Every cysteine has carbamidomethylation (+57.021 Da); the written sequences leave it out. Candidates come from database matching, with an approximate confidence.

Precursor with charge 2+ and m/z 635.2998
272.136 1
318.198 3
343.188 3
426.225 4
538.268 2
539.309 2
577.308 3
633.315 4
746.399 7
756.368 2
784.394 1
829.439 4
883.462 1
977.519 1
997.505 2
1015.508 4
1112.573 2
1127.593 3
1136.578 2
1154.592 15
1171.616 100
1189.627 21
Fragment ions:
m/z 272.136: y2-NH3
m/z 343.188: b2
m/z 426.225: b3-H3PO4
m/z 539.309: b4-H3PO4
m/z 633.315: y6
m/z 746.399: y7
m/z 784.394: b7-H3PO4
m/z 829.439: y8-H3PO4
m/z 883.462: b8-H3PO4
m/z 997.505: b9-H3PO4
m/z 1015.508: y9-H3PO4
Best candidate: RWT[Phospho]LGGMVNR
ID confidence: secure, 99%
Next best: none found
Elemental formula: C51H85N18O16PS; Precursor mass error: +0.1 ppm; Matched intensity: 18%; Organism: Homo sapiens; Neutral mass: 1268.585 Da; Order not fixed by the main ion series: R1-W2, G5-R10

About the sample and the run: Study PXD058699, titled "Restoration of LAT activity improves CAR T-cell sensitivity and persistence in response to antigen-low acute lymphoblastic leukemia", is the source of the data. The sample was obtained from Homo sapiens. The digest was prepared with trypsin. The measurements were made on Q Exactive HF-X. Multiply charged fragments may be listed at their singly charged m/z, since the data were charge-deconvoluted.